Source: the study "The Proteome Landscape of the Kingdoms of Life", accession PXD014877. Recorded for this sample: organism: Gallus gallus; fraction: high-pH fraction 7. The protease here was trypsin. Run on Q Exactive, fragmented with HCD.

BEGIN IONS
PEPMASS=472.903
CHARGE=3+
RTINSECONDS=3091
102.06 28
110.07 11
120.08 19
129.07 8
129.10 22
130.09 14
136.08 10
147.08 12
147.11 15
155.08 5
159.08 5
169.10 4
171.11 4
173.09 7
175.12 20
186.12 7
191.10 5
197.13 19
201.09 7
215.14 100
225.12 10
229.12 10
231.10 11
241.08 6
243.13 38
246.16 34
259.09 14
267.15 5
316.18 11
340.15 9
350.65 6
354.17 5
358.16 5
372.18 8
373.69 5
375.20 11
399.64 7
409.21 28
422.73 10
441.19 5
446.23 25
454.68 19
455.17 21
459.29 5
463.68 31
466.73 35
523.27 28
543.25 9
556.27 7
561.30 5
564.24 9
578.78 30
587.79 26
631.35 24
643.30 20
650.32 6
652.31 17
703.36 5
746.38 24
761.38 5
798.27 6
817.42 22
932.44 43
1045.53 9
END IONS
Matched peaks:
175.12  y1 +R
246.16  y2 +A
375.20  y3 +E
446.23  y4 +A
631.35  y5 +K(cam)
316.18  y5++
746.38  y6 +D
373.69  y6++
817.42  y7 +A
409.21  y7++
932.44  y8 +D
466.73  y8++
1045.53  y9 +L
523.27  y9++
587.79  y10++ +E
652.31  y11++ +E
243.13  b2 +LE
372.18  b3 +E
578.78  y10-H2O++
643.30  y11-H2O++
225.12  b2-H2O
354.17  b3-H2O
215.14  a2
173.09  AE-CO internal
201.09  AE internal
229.12  LD internal
231.10  EE-CO internal
241.08  EE-H2O internal
259.09  EE internal
102.06  imm E
Proposed peptide: LEELDADK(cam)AEAR - good
PTMs: carbamidomethylation on K8
Formula: C58H97N17O24
Matched intensity: 66%
Cleavages seen: 11 of 11
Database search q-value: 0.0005
Species: Gallus gallus
Precursor neutral mass: 1415.687 Da